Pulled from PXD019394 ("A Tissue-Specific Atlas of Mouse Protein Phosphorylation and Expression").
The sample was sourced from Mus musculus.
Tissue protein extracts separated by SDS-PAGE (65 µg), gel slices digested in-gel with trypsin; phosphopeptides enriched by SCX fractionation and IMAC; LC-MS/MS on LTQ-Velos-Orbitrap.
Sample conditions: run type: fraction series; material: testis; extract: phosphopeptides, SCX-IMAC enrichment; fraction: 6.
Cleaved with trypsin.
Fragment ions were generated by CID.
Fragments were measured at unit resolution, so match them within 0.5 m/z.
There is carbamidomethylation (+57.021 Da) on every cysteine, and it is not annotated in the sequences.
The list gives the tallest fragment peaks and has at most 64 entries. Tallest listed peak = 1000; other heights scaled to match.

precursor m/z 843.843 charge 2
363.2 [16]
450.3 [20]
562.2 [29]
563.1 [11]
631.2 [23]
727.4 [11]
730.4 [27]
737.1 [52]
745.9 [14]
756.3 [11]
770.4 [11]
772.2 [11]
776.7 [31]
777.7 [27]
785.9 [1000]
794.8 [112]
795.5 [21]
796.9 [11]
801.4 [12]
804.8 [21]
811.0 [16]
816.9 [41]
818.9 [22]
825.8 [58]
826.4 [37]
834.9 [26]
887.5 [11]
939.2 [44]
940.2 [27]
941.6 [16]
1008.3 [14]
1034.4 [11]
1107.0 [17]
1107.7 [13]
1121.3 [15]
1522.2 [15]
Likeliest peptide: EGNHAAS(ph)PLS(ph)LSSEK
Estimated probability: 0.85
Not ruled out: EGNHAAS(ph)PLSLS(ph)SEK (prob. 0.10)
Modified residues: phosphorylation on S7 and phosphorylation on S10 | Share of listed intensity explained: 15% | Bonds covered: 2 of 14 | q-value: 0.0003 | Neutral mass: 1685.671 Da
Identified fragments, taking the likeliest candidate: y3 at 363.2, y4 at 450.3, b6-H2O at 562.2, precursor-H3PO4^2 at 794.8, precursor-H2O^2 at 834.9, b9-H2O at 939.2, b9-H2O 13C at 940.2